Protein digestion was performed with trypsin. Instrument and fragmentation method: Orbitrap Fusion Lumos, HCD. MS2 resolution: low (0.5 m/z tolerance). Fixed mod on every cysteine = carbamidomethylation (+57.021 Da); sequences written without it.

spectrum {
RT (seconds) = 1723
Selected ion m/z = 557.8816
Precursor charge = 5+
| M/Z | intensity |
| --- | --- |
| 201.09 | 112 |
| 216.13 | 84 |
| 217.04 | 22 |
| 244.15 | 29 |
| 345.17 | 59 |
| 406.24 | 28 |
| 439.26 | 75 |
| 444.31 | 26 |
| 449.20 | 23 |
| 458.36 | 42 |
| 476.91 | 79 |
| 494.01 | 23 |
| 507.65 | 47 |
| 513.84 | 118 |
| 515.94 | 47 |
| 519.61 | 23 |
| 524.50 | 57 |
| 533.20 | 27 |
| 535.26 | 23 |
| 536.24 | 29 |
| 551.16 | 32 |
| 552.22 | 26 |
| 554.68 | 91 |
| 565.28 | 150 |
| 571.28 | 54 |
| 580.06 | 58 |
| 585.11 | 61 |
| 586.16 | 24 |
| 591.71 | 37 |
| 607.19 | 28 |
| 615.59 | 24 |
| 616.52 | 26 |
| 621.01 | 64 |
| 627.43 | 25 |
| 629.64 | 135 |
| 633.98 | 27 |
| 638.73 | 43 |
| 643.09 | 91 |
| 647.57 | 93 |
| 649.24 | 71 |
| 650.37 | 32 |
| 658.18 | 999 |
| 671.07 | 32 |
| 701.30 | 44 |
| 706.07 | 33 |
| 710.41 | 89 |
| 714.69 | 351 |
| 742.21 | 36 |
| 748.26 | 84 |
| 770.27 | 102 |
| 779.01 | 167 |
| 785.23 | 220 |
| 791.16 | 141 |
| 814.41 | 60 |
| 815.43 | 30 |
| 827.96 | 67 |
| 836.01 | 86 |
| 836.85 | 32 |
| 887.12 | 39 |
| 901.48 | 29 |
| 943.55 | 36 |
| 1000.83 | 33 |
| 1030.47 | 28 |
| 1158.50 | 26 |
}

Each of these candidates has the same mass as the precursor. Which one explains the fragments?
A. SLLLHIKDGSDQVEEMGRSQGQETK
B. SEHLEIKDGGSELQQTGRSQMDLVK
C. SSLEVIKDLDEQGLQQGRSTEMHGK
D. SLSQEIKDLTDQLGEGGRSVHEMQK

D, that is, SLSQEIKDLTDQLGEGGRSVHEMQK. Matched b and y ions per candidate: 5 for A, 6 for B, 14 for C and 19 for D.

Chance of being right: 99%
Peak identities: b2 = 201.09; y3 = 406.24; y4 = 535.26; parent-H2O⁵⁺ = 554.68; y12²⁺ or b6 = 658.18; y19³⁺ = 710.41; y13²⁺ = 714.69; y21³⁺ = 791.16; y15²⁺ = 836.01; b8 = 901.48